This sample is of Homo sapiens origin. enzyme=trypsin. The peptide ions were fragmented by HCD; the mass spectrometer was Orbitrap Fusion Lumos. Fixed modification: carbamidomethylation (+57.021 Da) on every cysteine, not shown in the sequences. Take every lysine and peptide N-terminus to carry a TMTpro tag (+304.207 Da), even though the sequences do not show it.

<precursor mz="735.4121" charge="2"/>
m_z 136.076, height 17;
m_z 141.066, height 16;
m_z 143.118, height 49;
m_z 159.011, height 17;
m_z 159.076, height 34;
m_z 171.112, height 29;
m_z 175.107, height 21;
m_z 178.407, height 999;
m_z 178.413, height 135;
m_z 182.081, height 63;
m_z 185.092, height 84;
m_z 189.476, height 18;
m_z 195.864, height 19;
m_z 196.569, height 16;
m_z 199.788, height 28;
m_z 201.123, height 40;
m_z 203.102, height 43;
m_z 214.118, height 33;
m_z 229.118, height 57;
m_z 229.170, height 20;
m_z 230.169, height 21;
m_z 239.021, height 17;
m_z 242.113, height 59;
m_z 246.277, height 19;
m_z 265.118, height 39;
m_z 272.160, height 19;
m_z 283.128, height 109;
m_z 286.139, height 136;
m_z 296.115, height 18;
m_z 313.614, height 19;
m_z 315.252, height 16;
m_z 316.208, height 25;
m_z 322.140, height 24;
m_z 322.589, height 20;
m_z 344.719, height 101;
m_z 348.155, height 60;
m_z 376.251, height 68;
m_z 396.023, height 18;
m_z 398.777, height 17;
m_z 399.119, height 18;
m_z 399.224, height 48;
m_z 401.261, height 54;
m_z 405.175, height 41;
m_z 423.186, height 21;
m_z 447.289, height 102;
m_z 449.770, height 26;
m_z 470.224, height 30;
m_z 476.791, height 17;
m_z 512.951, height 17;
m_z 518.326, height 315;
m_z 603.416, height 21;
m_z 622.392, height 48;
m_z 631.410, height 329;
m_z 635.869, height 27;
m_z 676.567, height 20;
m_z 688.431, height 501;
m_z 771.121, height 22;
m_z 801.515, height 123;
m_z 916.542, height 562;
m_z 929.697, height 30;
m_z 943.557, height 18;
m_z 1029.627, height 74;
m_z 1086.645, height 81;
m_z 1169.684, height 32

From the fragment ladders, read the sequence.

The precursor, m/z 735.4121 with charge state 2+, has neutral mass 1468.810 Da.

b series, reading in from the N-terminus, initial value a proton (1.007):
b1 376.251: +375.244 = A with the terminal +304.21
b2 447.289: +71.038 = A
b3 518.326: +71.037 = A
b4 631.410: +113.084 = L/I
b5 688.431: +57.021 = G
b6 801.515: +113.084 = L/I
b7 916.542: +115.027 = D
b8 1029.627: +113.085 = L/I
b9 1086.645: +57.018 = G
From the last b ion up to MH+ less water: 365.16 = an unresolved gap

Partial sequence: AAALGLDLG[365.16]. Any L could be I.

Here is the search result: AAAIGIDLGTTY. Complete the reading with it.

The gap of 365.16 is TTY, calculated 365.159.
Whole peptide: calculated 1468.810 Da, measured 1468.810.

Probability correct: 0.99
Ions assigned: 136.076 = imm(Y); 141.066 = int. GT-H2O; 143.118 = int. IG-CO; 159.076 = int. GT; 171.112 = int. IG; 175.107 = int. TT-CO; 182.081 = y1; 185.092 = int. TT-H2O; 201.123 = int. ID-CO; 203.102 = int. TT; 229.118 = int. ID; 265.118 = y2-H2O; 272.160 = int. LGT; 283.128 = y2; 286.139 = int. GID; 376.251 = b1; 399.224 = int. IGID; 423.186 = y4-H2O; 447.289 = b2; 518.326 = b3; 603.416 = a4; 631.410 = b4; 688.431 = b5; 801.515 = b6; 916.542 = b7; 1029.627 = b8; 1086.645 = b9; 1169.684 = b10-H2O